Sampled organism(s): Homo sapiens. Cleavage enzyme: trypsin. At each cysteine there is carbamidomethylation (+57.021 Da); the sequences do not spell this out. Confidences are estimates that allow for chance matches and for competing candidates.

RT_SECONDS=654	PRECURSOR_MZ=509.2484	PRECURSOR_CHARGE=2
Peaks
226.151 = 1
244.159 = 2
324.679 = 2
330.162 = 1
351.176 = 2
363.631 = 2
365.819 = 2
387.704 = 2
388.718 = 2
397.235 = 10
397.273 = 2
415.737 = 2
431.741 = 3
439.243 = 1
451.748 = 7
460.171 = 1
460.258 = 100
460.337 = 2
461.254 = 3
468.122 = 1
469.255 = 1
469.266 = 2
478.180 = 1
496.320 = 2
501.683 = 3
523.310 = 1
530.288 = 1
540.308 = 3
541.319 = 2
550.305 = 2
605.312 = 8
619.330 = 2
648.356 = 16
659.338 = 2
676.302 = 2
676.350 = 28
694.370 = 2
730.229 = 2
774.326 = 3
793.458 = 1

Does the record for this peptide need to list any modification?
Yes. To report: phosphorylation on S2.

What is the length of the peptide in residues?
9 residues.

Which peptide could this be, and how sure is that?
GS(+79.97)PRPQAPK
Estimated confidence: secure
Alternatives: none

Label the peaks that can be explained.
y7-NH3++ = 388.718; y7++ = 397.235; y8-H3PO4++ = 431.741; b4-H2O = 460.171; p-H3PO4++ = 460.258; b4 = 478.180; y5 = 540.308; int. PRPQA = 550.305; b6-H3PO4 = 605.312; b7-H3PO4 = 676.350; b7 = 774.326; y7 = 793.458